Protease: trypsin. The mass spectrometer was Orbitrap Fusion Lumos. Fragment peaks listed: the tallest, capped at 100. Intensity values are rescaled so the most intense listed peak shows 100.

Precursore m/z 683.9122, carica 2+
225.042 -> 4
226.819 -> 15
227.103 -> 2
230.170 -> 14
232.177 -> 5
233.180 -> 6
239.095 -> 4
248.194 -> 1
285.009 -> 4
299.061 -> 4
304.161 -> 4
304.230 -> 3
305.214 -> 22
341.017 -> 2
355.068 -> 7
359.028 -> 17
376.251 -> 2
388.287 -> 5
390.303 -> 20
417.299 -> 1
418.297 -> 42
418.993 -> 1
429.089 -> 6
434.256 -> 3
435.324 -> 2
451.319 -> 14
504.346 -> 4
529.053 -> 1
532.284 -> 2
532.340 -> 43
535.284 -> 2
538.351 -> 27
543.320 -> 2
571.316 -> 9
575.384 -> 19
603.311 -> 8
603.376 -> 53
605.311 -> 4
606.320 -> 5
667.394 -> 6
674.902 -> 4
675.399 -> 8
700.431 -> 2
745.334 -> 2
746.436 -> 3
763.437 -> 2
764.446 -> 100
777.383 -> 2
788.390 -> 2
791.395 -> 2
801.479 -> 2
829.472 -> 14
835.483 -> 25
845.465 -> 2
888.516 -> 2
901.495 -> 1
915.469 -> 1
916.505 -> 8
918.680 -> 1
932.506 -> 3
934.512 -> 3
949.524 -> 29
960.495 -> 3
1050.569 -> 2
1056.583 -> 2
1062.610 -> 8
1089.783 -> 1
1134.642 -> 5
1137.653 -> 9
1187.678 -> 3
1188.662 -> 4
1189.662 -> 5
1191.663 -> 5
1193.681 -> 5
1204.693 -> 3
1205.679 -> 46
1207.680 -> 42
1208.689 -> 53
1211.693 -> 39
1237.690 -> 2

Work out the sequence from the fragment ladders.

The precursor at m/z 683.9122, charge 2+, has a neutral mass of 1365.810 Da.

Start at 19.018 (water plus a proton) and follow the y series from the C-terminus:
y1 451.319: +432.301 = K(+304.21)
y2 538.351: +87.032 = S
y3 667.394: +129.043 = E
y4 764.446: +97.052 = P
y5 835.483: +71.037 = A
y6 949.524: +114.041 = N
Gap between the last y ion and the whole peptide (MH+): 417.29 = L/I with the terminal +304.21

b ladder (N-terminus first), start = proton (1.007):
b1 418.297: +417.290 = L/I with the terminal +304.21
b2 532.340: +114.043 = N
b3 603.376: +71.036 = A
b4 700.431: +97.055 = P
b5 829.472: +129.041 = E
b6 916.505: +87.033 = S
From the last b ion up to MH+ less water: 432.30 = K(+304.21)

For the matched peptide, (+304.21)-LNAPESK(+304.21), the calculated mass is 1365.811 Da. The ladders do not distinguish L from I.

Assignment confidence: high
Annotation: y(4) (764.446); b(3) (603.376); b(2) (532.340); b(1) (418.297); y(6) (949.524); y(2) (538.351); y(5) (835.483); tag ion (305.214); a(1) (390.303); a(3) (575.384); b(5) (829.472); y(1) (451.319); precursor-NH3^2 (675.399); b(6) (916.505); y(3) (667.394); precursor-H2O^2 (674.902); a(2) (504.346); y(4)-H2O (746.436); y(6)-NH3 (932.506); a(5) (801.479); b(4) (700.431); internal PE (227.103)